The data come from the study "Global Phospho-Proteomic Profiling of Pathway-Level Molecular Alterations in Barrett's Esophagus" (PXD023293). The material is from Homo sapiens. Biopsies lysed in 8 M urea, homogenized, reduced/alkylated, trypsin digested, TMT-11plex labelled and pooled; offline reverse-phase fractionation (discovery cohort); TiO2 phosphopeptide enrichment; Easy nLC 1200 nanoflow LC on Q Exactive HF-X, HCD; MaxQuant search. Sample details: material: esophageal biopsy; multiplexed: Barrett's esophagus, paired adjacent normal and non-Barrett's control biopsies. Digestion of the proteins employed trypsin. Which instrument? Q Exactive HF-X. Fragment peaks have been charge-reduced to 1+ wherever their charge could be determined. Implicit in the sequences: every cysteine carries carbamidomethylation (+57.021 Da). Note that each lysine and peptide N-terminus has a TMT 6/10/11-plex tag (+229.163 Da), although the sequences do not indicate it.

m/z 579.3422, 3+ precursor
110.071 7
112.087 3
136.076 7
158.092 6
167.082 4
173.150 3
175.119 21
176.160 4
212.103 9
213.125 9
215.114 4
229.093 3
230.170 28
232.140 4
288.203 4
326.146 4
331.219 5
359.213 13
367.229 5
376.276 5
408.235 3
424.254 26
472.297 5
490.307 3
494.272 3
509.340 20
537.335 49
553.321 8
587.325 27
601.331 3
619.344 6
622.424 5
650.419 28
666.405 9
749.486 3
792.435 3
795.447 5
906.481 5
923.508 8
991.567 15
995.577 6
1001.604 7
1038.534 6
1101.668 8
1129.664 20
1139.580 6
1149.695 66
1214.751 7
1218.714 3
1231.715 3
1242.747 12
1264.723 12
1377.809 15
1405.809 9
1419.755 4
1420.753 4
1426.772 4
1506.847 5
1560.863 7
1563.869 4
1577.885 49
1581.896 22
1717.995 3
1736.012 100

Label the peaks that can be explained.
y1 175.119; y2 232.140; y4 494.272; y8 1149.695; y9 1264.723; y10 1377.809; b1 359.213; b2 472.297; b3 587.325; b5 1001.604; b6 1129.664; b7 1242.747; b8 1405.809; y1-NH3 158.092; y2-NH3 215.114; a1 331.219; a6 1101.668; a7 1214.751; prec 1736.012; imm R-NH3 112.087; imm Y 136.076; tag ion 230.170

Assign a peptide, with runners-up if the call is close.
ELN(+0.98)GKQIYVGR (confident)